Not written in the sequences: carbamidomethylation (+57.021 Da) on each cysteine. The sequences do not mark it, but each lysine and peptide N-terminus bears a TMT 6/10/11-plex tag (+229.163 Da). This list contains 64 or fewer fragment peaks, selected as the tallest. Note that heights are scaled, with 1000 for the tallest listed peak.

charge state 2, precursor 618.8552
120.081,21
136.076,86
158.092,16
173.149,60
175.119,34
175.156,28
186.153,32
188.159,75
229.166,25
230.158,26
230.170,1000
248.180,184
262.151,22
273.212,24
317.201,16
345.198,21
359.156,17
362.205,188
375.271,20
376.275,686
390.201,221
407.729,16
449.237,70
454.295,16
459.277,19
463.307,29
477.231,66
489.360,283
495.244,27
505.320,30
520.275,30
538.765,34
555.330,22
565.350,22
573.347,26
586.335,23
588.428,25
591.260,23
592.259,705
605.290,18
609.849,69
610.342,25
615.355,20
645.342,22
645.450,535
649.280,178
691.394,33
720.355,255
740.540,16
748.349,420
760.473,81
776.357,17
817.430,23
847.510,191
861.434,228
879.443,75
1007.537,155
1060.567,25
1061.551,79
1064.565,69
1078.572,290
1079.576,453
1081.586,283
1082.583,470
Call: CSDGVIK (0.99)
Calculated mass: 1235.6950 Da
Share of listed intensity explained: 63%
Cleavages seen: 6 of 6
Protein match: Polyphosphoinositide phosphatase (FIG4, Q92562)
Residues: 842-848
Organism: Homo sapiens
Stretches of unproven order: none
What each peak is:
- tag ion, 230.170
- b3, 592.259
- y1, 376.275
- y4, 645.450
- b5, 748.349
- y2, 489.360
- a5, 720.355
- b6, 861.434
- b1, 390.201
- y6, 847.510
- a1, 362.205
- b4, 649.280
- y5, 760.473
- a2, 449.237
- parent-H2O++, 609.849
- b2, 477.231
- parent-NH3++, 610.342
- y3, 588.428
- internal SDGV, 359.156

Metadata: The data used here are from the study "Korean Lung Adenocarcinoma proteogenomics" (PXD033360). The biological source of the sample is Homo sapiens. Experimental condition: material: lung tissue; clinical group: never-smoker lung adenocarcinoma without EGFR or ALK alteration; extract: tryptic peptides, high-pH reversed-phase fraction, global proteome; fraction: 10. The enzyme used for digestion was trypsin. Mass spectrometer Q Exactive, fragmentation HCD.